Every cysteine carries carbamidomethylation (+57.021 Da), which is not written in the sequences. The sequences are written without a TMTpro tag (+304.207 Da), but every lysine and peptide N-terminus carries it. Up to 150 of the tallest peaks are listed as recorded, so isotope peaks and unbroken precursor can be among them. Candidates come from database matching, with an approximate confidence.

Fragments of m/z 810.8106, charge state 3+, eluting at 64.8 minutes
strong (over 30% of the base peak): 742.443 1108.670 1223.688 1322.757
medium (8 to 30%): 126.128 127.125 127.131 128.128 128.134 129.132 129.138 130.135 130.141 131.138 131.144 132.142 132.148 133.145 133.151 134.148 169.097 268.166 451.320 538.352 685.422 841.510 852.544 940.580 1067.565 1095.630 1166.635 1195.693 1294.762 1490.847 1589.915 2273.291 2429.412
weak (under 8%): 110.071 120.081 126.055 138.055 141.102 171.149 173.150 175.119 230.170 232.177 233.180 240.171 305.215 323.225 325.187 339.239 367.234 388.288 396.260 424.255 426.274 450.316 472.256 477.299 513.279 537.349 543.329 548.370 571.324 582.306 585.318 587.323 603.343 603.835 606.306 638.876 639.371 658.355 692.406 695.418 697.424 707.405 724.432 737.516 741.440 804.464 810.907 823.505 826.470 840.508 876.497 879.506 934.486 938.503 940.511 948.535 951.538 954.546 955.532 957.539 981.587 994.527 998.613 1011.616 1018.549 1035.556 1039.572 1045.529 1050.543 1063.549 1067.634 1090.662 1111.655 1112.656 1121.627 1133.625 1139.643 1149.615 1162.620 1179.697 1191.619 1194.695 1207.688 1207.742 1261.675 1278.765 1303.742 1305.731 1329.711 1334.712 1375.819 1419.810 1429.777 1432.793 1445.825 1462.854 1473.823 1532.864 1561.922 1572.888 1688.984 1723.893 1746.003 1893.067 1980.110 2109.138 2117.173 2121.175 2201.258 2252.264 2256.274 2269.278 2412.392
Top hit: KDENQVPAVVGFSK
Estimated confidence: secure
Other possibilities: none
Calculated mass: 2429.4100 Da
Intensity explained: 83%
Bond coverage: 13 of 13
Precursor neutral mass: 2429.410 Da
Residues the ladder does not order: none
Ions assigned: 120.081 (imm(F)); 126.128 (reporter); 127.125 (reporter); 127.131 (reporter); 128.128 (reporter); 128.134 (reporter); 129.132 (reporter); 129.138 (reporter); 130.135 (reporter); 130.141 (reporter); 131.138 (reporter); 131.144 (reporter); 132.142 (reporter); 132.148 (reporter); 133.145 (reporter); 133.151 (reporter); 134.148 (reporter); 141.102 (int PA-CO); 169.097 (int PA); 268.166 (int VPA); 305.215 (tag ion); 325.187 (int QVP); 367.234 (int VPAV); 424.255 (int PAVVG); 451.320 (y1); 538.352 (y2); 571.324 (int PAVVGF); 603.343 (b5-H2O(2+)); 603.835 (b5-NH3(2+)); 685.422 (y3); 724.432 (y4-H2O); 737.516 (b1); 742.443 (y4); 823.505 (y5-H2O); 841.510 (y5); 852.544 (b2); 940.580 (y6); 981.587 (b3); 1011.616 (y7); 1067.634 (a4); 1090.662 (y8-H2O); 1095.630 (b4); 1108.670 (y8); 1195.693 (a5); 1207.742 (y9); 1223.688 (b5); 1294.762 (a6); 1305.731 (b6-NH3); 1322.757 (b6); 1419.810 (b7); 1462.854 (a8); 1473.823 (b8-NH3); 1490.847 (b8); 1561.922 (a9); 1572.888 (b9-NH3); 1589.915 (b9); 1688.984 (b10); 1746.003 (b11); 1893.067 (b12); 1980.110 (b13)

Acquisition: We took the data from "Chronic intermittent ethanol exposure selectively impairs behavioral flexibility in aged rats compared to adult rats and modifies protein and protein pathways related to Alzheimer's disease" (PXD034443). The sample derives from Rattus norvegicus. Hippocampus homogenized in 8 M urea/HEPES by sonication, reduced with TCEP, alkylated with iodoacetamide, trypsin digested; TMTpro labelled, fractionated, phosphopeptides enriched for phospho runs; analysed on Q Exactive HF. The sample: material: hippocampus; time: young adult (8 weeks old at start); tmt mix: ethanol gavage and water gavage rats; fraction: 10. Protease used: trypsin. Acquisition instrument: Q Exactive HF.